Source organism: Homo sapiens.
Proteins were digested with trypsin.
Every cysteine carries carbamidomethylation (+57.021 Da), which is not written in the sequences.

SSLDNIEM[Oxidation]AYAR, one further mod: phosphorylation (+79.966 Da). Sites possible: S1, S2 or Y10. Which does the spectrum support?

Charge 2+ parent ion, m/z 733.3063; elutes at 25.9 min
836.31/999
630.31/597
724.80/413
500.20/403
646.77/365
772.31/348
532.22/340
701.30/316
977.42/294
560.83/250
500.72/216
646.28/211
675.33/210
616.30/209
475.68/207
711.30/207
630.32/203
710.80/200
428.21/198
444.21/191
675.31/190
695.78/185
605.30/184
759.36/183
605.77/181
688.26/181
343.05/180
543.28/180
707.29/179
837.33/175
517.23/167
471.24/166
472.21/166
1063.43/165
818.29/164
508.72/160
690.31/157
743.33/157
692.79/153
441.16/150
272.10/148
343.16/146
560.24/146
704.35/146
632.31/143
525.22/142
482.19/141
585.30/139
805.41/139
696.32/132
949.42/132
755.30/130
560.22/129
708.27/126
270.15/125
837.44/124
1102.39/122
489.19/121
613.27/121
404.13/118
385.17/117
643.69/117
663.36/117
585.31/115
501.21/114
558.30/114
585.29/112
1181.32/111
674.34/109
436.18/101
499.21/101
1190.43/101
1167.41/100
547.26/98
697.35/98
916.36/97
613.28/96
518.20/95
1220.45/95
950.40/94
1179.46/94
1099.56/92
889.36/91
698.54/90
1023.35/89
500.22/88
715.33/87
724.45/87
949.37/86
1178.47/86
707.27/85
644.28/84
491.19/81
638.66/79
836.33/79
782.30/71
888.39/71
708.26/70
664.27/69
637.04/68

y8++ at 532.22, b6 at 630.31 and y6 at 836.31: consistent with Y10, not with S2. Agreement with y8++ at 532.22, b6 at 630.31 and y6 at 836.31 is found for Y10 but not for S1. The site is Y10, and the peptide is written SSLDNIEM[Oxidation]AY[Phospho]AR.

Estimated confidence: 99%
Explained peaks: 836.31 = y6, 630.31 = b6, 724.80 = prec-NH3++, 500.20 = b5-NH3, 532.22 = y8++, 977.42 = b9, 646.28 = y10++, 759.36 = b7, 517.23 = b5, 472.21 = int. DNIE, 1063.43 = y8, 818.29 = y6-H2O, 343.16 = int. LDN, 560.22 = y4, 270.15 = b3-H2O, 489.19 = y3, 385.17 = b4-H2O, 499.21 = b5-H2O, 613.28 = b6-NH3, 1220.45 = b10, 889.36 = b8-NH3, 500.22 = y8-CH4SO++, 949.37 = y7, 1178.47 = y9, 707.27 = y5, 888.39 = b8-H2O